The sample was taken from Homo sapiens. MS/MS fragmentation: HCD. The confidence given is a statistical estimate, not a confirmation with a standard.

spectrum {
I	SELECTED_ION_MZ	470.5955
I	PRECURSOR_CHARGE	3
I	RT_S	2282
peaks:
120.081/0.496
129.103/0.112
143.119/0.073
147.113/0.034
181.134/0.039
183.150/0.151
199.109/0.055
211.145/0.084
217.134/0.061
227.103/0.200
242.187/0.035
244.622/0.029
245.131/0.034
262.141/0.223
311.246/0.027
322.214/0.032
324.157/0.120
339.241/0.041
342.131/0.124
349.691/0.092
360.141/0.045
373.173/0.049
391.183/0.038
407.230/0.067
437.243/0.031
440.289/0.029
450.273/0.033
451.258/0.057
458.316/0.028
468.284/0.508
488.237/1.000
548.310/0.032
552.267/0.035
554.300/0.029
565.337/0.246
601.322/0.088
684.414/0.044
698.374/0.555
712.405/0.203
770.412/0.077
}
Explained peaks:
ion	m/z
y4	488.237
y6	698.374
b4	468.284
imm. F	120.081
b5	565.337
y2	262.141
b6	712.405
internal PE	227.103
internal IP-CO	183.150
internal PED	342.131
internal PEP	324.157
y1-H2O	129.103
y6 2+	349.691
y5	601.322
internal IP	211.145
internal PF-CO	217.134
b4-NH3	451.258
internal PE-CO	199.109
y3-H2O	373.173
a6	684.414
b3	339.241
y3	391.183
internal PLPED	552.267
b2	242.187
internal PF	245.131
y1	147.113
b4-H2O	450.273
b3-NH3	322.214
b5-NH3	548.310
internal IPEP	437.243
y4 2+	244.622
a4	440.289
a3	311.246
Peptide call: KIPEPFPLPEDK
Confidence in the match: 0.99
Modifications: none
Chemical formula: C67H104N14O19
Theoretical neutral mass: 1408.7602 Da
Share of listed intensity explained: 93%
Protein: Ecto-ADP-ribosyltransferase 3 (ART3, Q13508)
Position in protein: 326-337
Precursor neutral mass: 1408.765 Da